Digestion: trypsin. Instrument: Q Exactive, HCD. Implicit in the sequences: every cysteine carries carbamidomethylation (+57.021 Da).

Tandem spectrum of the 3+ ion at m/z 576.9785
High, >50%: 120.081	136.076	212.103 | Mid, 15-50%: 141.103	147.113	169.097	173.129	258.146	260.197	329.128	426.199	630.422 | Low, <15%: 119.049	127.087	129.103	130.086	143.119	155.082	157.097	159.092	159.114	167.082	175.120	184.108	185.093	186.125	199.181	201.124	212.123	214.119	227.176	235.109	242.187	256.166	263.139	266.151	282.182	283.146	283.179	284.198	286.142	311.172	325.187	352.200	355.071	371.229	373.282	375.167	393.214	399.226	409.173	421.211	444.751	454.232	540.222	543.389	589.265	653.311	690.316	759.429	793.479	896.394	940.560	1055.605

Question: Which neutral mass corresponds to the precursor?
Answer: Evaluating 3 × (m/z − 1.00728) gives 1727.914 Da.

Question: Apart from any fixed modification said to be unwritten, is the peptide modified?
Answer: None.

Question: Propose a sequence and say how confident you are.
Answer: SLYPNVDFYSGIILK 99%

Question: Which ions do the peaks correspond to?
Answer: 120.081 -> F immonium, 129.103 -> y(1)-H2O, 130.086 -> y(1)-NH3, 136.076 -> Y immonium, 147.113 -> y(1), 173.129 -> a(2), 184.108 -> internal-PN-CO, 186.125 -> internal-NV-CO, 199.181 -> internal-II-CO, 201.124 -> b(2), 212.103 -> internal-PN, 214.119 -> internal-NV, 227.176 -> internal-II, 242.187 -> y(2)-H2O, 258.146 -> internal-SGI, 260.197 -> y(2), 284.198 -> internal-GII, 311.172 -> internal-PNV, 371.229 -> internal-SGII, 373.282 -> y(3), 375.167 -> internal-YPN, 421.211 -> internal-YSGI, 426.199 -> internal-PNVD, 543.389 -> y(5), 630.422 -> y(6), 793.479 -> y(7), 940.560 -> y(8)

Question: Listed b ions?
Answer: b2.

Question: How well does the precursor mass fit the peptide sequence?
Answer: By calculation the m/z is 576.9784, which means an error of +0.1 ppm.